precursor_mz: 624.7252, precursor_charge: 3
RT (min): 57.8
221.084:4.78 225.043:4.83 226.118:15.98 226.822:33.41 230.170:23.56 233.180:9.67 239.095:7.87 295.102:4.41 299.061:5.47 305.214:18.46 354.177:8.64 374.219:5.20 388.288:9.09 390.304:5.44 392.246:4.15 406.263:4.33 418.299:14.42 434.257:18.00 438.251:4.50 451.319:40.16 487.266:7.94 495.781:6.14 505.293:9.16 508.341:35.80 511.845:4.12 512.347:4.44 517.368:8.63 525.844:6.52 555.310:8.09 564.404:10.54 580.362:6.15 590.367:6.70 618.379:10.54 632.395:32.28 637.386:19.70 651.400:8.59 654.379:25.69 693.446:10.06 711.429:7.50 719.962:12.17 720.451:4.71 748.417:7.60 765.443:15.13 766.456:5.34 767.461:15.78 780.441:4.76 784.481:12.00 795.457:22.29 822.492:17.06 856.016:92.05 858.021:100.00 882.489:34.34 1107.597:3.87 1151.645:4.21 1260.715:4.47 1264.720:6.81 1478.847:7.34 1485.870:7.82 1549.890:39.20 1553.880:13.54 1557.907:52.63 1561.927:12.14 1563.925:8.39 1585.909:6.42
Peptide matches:
- (tmtpro)-EALK(tmtpro)EEIK(tmtpro) (confidence 0.99)
Mods: a TMTpro tag on the N-terminus, a TMTpro tag on K4 and a TMTpro tag on K8; Chemical formula: C66[13C]21H149N13[15N]6O24; Backbone bonds with an ion: 7 of 7; Protein's organism: Bdellovibrio bacteriovorus; Residues the ladder does not order: none
Ion assignments:
- 451.319: y1
- 564.404: y2
- 693.446: y3
- 822.492: y4
- 719.962: y7(2+)
- 434.257: b1
- 505.293: b2
- 618.379: b3
- 525.844: b4(2+)
- 590.367: b5(2+)
- 711.429: b7(2+)
- 406.263: a1
- 305.214: tag ion
Probable second peptide in the scan: (tmtpro)-SYVLQAQEAEK(tmtpro) (3+), giving b2 555.310, y2 580.362, y3 651.400, b3 654.379, b4 767.461, y4 780.441, y7 1107.597

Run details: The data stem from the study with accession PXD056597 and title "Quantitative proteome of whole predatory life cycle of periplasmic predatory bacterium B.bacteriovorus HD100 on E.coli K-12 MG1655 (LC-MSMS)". Material from Bdellovibrio bacteriovorus HD100 was analysed. Recorded for this sample: strain: HD100 and K-12 MG1655; material: cell pellet; genotype: wild type; medium: Ca/HEPES buffer. Proteins were subjected to digestion with trypsin. These spectra were measured on Orbitrap Fusion Lumos.